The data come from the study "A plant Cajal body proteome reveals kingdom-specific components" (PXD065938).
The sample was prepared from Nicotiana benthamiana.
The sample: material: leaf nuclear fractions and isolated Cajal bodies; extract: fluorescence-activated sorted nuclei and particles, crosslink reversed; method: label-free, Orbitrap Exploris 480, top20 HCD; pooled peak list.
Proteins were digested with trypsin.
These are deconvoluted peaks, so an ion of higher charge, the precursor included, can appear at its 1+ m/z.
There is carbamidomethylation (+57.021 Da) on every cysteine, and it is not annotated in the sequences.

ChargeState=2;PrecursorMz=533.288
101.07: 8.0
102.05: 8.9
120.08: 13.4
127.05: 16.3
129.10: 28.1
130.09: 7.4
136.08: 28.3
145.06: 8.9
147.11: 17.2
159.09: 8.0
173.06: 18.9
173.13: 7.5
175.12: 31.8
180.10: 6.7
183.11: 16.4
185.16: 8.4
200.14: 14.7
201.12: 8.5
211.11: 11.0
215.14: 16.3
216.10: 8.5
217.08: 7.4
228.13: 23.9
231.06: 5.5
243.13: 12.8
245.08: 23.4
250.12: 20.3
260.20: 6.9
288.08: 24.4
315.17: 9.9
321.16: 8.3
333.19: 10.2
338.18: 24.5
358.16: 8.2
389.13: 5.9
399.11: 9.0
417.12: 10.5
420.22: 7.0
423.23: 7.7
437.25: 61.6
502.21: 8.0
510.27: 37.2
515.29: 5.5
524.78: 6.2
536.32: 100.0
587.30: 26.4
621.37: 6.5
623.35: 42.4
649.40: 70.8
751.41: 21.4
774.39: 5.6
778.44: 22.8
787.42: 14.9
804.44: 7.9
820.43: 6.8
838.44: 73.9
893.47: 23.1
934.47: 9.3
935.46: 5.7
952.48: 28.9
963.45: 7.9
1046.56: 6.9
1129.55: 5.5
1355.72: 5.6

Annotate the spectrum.
m/z 175.12: y1
m/z 423.23: y3
m/z 510.27: y4
m/z 623.35: y5
m/z 751.41: y6
m/z 838.44: y7
m/z 952.48: y8
m/z 228.13: b2
m/z 315.17: b3
m/z 820.43: y7-H2O
m/z 934.47: y8-H2O
m/z 935.46: y8-NH3
m/z 211.11: b2-NH3
m/z 200.14: a2
m/z 101.07: Imm-Q
m/z 120.08: Imm-F

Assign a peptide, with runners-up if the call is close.
LNSQLSFTR
Probability: 99%

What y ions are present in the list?
y1, y3, y4, y5, y6, y7 and y8.